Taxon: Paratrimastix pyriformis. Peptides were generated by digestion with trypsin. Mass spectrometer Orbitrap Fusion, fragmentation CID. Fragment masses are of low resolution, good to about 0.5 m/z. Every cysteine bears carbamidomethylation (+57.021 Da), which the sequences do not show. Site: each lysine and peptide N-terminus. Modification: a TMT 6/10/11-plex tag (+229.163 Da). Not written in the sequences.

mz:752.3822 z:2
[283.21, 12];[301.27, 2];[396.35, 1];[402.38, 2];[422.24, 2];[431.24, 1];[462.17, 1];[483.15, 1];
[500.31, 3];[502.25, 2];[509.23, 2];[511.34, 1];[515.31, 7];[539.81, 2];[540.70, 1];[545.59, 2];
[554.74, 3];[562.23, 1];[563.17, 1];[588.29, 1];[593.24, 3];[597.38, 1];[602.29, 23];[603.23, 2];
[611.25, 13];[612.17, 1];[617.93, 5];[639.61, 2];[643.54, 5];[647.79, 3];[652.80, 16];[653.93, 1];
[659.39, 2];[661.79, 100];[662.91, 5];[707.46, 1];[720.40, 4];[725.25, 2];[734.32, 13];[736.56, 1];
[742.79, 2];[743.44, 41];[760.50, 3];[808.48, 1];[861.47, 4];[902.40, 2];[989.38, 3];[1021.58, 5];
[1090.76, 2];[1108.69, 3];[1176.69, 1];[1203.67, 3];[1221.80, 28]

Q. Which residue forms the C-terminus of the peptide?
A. Y, that is, tyrosine.

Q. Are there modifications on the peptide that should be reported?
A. The answer is no.

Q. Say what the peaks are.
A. y2 (283.21), b3 (515.31), b4 (602.29), b4+i (603.23), y5 (643.54), prec-H2O²⁺ (743.44), b6 (760.50), b7 (861.47), y9 (989.38), b8 (1021.58), b9-H2O (1090.76), b9 (1108.69), b10 (1221.80)

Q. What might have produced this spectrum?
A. ATLSGTTCSLTY (99%)

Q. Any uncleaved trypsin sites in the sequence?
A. No site was missed.

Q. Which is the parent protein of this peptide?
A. Tenascin (PAPYR_951, A0ABQ8UT77), residues 2717 to 2728.